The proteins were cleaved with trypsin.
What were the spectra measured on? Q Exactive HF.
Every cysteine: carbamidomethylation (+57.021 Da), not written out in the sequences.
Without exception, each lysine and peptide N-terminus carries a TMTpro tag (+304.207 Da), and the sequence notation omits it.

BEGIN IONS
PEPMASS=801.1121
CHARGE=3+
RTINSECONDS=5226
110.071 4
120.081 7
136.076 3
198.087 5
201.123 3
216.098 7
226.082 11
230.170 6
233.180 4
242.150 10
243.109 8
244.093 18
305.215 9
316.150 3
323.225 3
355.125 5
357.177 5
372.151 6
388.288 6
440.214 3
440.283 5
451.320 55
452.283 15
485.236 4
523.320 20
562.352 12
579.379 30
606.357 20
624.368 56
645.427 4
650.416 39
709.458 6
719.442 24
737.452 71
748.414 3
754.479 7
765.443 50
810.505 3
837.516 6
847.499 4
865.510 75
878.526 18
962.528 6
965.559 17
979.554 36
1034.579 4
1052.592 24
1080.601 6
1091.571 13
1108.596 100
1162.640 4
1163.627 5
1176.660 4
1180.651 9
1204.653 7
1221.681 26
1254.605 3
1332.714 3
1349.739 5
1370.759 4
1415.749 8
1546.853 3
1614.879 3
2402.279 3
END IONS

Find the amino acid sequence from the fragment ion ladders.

Neutral mass 2400.314 Da (precursor m/z 801.1121, 3+).

From the C-terminus, the y series, with water plus one proton (19.018) as its origin:
y1 451.320: +432.302 = K(+304.21)
y2 579.379: +128.059 = Q
y3 650.416: +71.037 = A
y4 765.443: +115.027 = D
y5 878.526: +113.083 = L/I
y6 965.559: +87.033 = S
y7 1052.592: +87.033 = S
y8 1180.651: +128.059 = Q
Final y -> MH+: 1220.67 = an open gap

Stepping through the b ions from the N-terminus, beginning from a proton (1.007):
b1 452.283: +451.276 = F with the terminal +304.21
b2 523.320: +71.037 = A
b3 624.368: +101.048 = T
b4 737.452: +113.084 = L/I
b5 865.510: +128.058 = Q
b6 979.554: +114.044 = N
b7 1108.596: +129.042 = E
b8 1221.681: +113.085 = L/I
b9 1349.739: +128.058 = Q

Matched to FATLQNELQSSLDAQK, 2400.315 Da calc. The mass differences alone cannot distinguish L from I.

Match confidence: high, 99%
Labelled peaks:
imm(F): 120.081
int(QS-H2O): 198.087
int(SL): 201.123
int(QS): 216.098
int(NE-H2O): 226.082
int(LQ): 242.150
int(QN): 243.109
int(NE): 244.093
tag ion: 305.215
int(SLD): 316.150
int(NEL): 357.177
int(QNE): 372.151
y1: 451.320
b1: 452.283
int(LQNE): 485.236
b2: 523.320
y2-NH3: 562.352
y2: 579.379
b3-H2O: 606.357
b3: 624.368
y3: 650.416
a4: 709.458
b4-H2O: 719.442
b4: 737.452
y4-NH3: 748.414
y4: 765.443
a5: 837.516
b5-H2O: 847.499
b5: 865.510
y5: 878.526
b6-NH3: 962.528
y6: 965.559
b6: 979.554
y7-H2O: 1034.579
y7: 1052.592
a7: 1080.601
b7-NH3: 1091.571
b7: 1108.596
y8-H2O: 1162.640
y8-NH3: 1163.627
y8: 1180.651
b8-NH3: 1204.653
b8: 1221.681
b9-NH3: 1332.714
b9: 1349.739